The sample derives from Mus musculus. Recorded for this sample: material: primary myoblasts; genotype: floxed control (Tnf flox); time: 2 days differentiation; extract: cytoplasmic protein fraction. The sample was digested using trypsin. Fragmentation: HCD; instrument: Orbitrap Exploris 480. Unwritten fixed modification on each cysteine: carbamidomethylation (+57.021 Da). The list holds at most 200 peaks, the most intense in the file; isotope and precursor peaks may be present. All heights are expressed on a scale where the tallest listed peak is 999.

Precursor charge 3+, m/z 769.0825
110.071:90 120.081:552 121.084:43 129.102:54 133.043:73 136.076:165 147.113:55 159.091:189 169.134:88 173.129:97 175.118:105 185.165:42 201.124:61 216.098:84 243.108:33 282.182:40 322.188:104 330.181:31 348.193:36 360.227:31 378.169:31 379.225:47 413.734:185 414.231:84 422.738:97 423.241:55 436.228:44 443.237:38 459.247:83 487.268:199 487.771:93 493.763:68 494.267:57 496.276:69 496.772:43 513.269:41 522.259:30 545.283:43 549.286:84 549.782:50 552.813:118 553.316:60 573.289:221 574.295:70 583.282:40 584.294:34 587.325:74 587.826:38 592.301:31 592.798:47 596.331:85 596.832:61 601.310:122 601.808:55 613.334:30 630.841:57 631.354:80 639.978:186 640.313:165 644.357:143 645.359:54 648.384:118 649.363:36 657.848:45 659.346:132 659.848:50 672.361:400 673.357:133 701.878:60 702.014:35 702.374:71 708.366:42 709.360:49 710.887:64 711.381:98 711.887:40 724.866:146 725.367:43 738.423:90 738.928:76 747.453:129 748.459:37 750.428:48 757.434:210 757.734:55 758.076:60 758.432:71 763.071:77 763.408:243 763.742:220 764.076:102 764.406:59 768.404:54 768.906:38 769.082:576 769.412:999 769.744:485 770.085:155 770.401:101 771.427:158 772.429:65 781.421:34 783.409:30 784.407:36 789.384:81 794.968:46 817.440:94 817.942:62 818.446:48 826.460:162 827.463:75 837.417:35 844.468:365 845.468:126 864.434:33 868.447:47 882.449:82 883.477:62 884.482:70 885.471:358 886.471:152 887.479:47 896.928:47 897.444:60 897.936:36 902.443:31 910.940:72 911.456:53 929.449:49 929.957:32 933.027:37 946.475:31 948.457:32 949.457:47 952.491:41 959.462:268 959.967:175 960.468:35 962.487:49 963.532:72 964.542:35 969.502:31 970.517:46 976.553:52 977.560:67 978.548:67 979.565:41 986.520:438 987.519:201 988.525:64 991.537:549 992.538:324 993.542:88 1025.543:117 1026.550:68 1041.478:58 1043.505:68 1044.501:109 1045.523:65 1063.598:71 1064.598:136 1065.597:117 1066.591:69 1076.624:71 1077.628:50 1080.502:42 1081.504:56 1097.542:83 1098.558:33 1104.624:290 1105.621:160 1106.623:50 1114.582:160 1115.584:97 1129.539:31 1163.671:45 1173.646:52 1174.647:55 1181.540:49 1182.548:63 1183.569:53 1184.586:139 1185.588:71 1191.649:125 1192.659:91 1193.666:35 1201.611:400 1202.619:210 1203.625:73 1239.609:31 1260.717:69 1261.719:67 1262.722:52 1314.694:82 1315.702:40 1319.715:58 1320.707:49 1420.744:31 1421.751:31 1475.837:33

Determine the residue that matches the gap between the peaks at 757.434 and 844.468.
Peak-to-peak difference 87.034; matches serine (S), residue mass 87.032.

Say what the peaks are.
175.118 is y1 +R; 322.188 is y2 +F; 459.247 is y3 +H; 573.289 is y4 +N; 672.361 is y5 +V; 771.427 is y6 +V; 885.471 is y7 +N; 443.237 is y7 2+; 986.520 is y8 +T; 493.763 is y8 2+; 1114.582 is y9 +Q; 1201.611 is y10 +S; 601.310 is y10 2+; 1314.694 is y11 +L; 657.848 is y11 2+; 545.283 is b5; 644.357 is b6 +V; 757.434 is b7 +L; 379.225 is b7 2+; 844.468 is b8 +S; 422.738 is b8 2+; 991.537 is b9 +F; 496.276 is b9 2+; 1104.624 is b10 +L; 552.813 is b10 2+; 1191.649 is b11 +S; 596.331 is b11 2+; 1319.715 is b12 +Q; 710.887 is b13 2+ +T; 817.440 is b15 2+ +NV; 868.447 is y7-NH3; 969.502 is y8-NH3; 1097.542 is y9-NH3; 549.286 is y9-NH3 2+; 1184.586 is y10-NH3; 592.301 is y10-H2O 2+; 592.798 is y10-NH3 2+; 826.460 is b8-H2O; 413.734 is b8-H2O 2+; 487.268 is b9-H2O 2+; 1173.646 is b11-H2O; 587.325 is b11-H2O 2+; 701.878 is b13-H2O 2+; 702.374 is b13-NH3 2+; 1076.624 is a10; 763.071 is p-H2O 3+; 763.408 is p-NH3 3+; 769.082 is p 3+; 173.129 is LS-CO internal; 201.124 is LS internal; 216.098 is SQ internal; 330.181 is LSF-H2O internal; 348.193 is LSF internal; 360.227 is FVL internal; 110.071 is imm. H; 120.081 is imm. F; 121.084 is imm. F isotope; 414.231 is b8-H2O 2+ isotope; 423.241 is b8 2+ isotope; 487.771 is b9-H2O 2+ isotope; 494.267 is y8 2+ isotope; 549.782 is y9-NH3 2+ isotope; 553.316 is b10 2+ isotope; 574.295 is y4 isotope; 587.826 is b11-H2O 2+ isotope; 596.832 is b11 2+ isotope; 601.808 is y10 2+ isotope; 645.359 is b6 isotope; 758.432 is b7 isotope; 763.742 is p-NH3 3+ isotope; 764.076 is p-NH3 3+ 2nd isotope; 764.406 is p-NH3 3+ 3rd isotope; 769.412 is p 3+ isotope; 769.744 is p 3+ 2nd isotope; 770.085 is p 3+ 3rd isotope; 772.429 is y6 isotope; 817.942 is b15 2+ isotope; 818.446 is b15 2+ 2nd isotope; 827.463 is b8-H2O isotope; 845.468 is b8 isotope; 886.471 is y7 isotope; 887.479 is y7 2nd isotope; 987.519 is y8 isotope; 988.525 is y8 2nd isotope; 992.538 is b9 isotope; 993.542 is b9 2nd isotope; 1077.628 is a10 isotope; 1105.621 is b10 isotope; 1106.623 is b10 2nd isotope; 1115.584 is y9 isotope; 1174.647 is b11-H2O isotope; 1185.588 is y10-NH3 isotope; 1192.659 is b11 isotope; 1193.666 is b11 2nd isotope; 1202.619 is y10 isotope; 1203.625 is y10 2nd isotope; 1315.702 is y11 isotope; 1320.707 is b12 isotope

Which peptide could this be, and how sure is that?
RPGSFVLSFLSQTNVVNHFR, secure

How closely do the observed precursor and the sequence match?
The m/z calculates to 769.0782, so the error is +5.6 ppm.

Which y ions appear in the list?
y1, y2, y3, y4, y5, y6, y7, y8, y9, y10 and y11.